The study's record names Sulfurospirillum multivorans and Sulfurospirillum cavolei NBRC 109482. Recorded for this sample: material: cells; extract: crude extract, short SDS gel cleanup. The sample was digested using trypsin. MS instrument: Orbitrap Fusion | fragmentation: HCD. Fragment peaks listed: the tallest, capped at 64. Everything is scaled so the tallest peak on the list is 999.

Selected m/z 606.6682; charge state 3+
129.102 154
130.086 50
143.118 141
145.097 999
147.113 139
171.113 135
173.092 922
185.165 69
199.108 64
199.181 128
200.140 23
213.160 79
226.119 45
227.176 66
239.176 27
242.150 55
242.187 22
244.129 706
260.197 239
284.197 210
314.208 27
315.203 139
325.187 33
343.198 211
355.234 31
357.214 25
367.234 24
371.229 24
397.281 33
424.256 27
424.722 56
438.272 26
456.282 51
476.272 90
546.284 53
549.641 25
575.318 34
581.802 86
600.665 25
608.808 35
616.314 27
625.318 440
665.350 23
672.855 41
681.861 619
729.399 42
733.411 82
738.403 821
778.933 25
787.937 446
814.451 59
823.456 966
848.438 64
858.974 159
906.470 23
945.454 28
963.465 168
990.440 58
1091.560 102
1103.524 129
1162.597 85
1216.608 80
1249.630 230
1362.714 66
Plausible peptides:
  TAAVIISAKDDKESEIK 0.99
Theoretical neutral mass: 1816.9782 Da; Intensity explained: 94%; Bonds covered: 14 of 16; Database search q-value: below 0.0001; Source protein: Two-component system response regulator (SMUL_0314, A0AA86AJC0); Position in protein: 73-89
Assignments:
129.102	y1-H2O+
130.086	y1-NH3+
143.118	internal AV-CO
145.097	a2+
147.113	y1+
171.113	internal AV
173.092	b2+
185.165	internal VI-CO
199.181	internal II-CO
200.140	internal AK
213.160	internal VI
226.119	b3-H2O+
227.176	internal II
242.150	internal AAV
242.187	y2-H2O+
244.129	b3+
260.197	y2+
284.197	internal AVI
314.208	internal IIS
315.203	a4+
325.187	b4-H2O+
343.198	b4+
355.234	internal AAVI
371.229	y3-H2O+
397.281	internal AVII
424.722	y7++
438.272	b5-H2O+
456.282	b5+
476.272	y4+
546.284	y9++
581.802	y10++
600.665	prec-H2O+++
616.314	y11-H2O++
625.318	y11++
672.855	y12-H2O++
681.861	y12++
729.399	y13-H2O++
733.411	y6+
738.403	y13++
778.933	y14-H2O++
787.937	y14++
814.451	y15-H2O++
823.456	y15++
848.438	y7+
858.974	y16++
945.454	y8-H2O+
963.465	y8+
1091.560	y9+
1162.597	y10+
1249.630	y11+
1362.714	y12+